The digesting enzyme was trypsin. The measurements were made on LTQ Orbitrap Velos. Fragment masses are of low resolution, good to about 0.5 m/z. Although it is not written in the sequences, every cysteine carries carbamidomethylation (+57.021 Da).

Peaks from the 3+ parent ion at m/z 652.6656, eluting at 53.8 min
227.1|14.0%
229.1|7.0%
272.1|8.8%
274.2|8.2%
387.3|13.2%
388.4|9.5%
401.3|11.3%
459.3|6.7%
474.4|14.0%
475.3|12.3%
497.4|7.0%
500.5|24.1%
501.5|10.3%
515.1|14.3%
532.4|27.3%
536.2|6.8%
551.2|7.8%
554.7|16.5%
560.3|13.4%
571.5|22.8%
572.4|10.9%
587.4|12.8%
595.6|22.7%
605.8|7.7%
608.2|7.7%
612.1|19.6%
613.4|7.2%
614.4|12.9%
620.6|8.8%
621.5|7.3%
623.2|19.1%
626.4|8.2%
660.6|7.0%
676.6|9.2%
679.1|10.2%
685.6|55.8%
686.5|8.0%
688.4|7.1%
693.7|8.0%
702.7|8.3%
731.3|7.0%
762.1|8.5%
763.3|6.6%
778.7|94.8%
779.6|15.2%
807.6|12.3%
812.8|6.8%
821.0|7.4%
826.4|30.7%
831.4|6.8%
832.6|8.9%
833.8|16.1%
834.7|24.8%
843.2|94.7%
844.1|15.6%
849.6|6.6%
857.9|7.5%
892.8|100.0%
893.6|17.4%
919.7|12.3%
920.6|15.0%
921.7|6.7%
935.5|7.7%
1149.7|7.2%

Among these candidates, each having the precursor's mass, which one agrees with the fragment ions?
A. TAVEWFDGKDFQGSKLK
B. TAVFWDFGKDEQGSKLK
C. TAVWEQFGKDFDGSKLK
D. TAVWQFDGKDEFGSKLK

Best fit: A

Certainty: near certain
Ions assigned: 532.4 y5+, 660.6 y6+ +Q, 807.6 y7+ +F, 554.7 y10++ +GKD, 612.1 y11++ +D, 685.6 y12++ +F, 778.7 y13++ +W, 843.2 y14++ +E, 892.8 y15++ +V, 595.6 y15+++, 272.1 b3+ +TAV, 401.3 b4+ +E, 587.4 b5+ +W, 1149.7 b10+, 831.4 b7-H2O+